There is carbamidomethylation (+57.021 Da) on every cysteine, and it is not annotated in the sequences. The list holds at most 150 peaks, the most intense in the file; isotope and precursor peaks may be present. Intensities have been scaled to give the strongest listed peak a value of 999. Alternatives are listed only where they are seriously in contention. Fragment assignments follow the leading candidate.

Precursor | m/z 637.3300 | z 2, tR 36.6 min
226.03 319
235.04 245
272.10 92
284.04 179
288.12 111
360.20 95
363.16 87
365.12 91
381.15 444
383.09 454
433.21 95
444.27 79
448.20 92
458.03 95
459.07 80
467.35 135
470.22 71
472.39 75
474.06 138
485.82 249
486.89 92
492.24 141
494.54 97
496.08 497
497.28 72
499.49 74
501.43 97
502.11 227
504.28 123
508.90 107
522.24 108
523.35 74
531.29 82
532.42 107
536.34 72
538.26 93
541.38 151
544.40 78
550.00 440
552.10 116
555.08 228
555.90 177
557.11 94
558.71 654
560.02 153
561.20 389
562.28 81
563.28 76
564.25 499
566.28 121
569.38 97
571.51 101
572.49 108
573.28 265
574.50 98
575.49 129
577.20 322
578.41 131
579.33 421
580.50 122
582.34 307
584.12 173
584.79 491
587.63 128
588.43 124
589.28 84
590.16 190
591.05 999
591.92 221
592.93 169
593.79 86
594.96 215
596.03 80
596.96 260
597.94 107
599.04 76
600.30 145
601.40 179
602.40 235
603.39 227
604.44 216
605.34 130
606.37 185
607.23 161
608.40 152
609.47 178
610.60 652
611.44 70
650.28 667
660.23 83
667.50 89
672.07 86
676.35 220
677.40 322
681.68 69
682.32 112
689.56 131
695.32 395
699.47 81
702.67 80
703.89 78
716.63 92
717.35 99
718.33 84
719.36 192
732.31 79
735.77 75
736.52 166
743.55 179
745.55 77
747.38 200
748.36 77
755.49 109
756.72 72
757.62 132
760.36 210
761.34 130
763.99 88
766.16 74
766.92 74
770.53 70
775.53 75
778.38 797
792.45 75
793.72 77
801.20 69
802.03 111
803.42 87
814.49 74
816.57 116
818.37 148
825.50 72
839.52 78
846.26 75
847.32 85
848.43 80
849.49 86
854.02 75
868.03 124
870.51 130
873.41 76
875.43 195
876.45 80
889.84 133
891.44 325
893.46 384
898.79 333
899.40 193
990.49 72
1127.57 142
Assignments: {"284.04": "y2", "381.15": "y3", "579.33": "y5", "650.28": "y6", "778.38": "y7", "891.44": "y8", "558.71": "y10^2", "383.09": "b3", "496.08": "b4", "695.32": "b6", "792.45": "b7", "893.46": "b8", "990.49": "b9", "1127.57": "b10", "564.25": "b10^2", "363.16": "y3-18", "760.36": "y7-18", "873.41": "y8-18", "365.12": "b3-18", "875.43": "b8-18", "497.28": "b4 13C", "580.50": "y5 13C"}
Peptide candidates:
1) [+27.9949]-EPQLKAPTPHQ (prob. 90%)
Mods: formylation on the N-terminus; Calculated monoisotopic mass: 1272.6463 Da; Precursor mass error: -0.6 ppm; Organism: Mus musculus; Measured neutral mass: 1272.645 Da

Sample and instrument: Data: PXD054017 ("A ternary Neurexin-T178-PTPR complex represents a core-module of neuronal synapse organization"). The study's record names Mus musculus and Rattus norvegicus. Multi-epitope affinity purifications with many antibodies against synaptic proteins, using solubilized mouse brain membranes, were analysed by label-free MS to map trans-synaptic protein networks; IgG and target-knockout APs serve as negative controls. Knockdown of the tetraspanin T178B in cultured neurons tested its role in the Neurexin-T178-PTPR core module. Sample conditions: material: brain membrane fraction; treatment: affinity purification with anti-GBRA1; method: Orbitrap Elite, CID top10. The peptides come from proteins digested with trypsin. Fragment masses are of low resolution, good to about 0.5 m/z.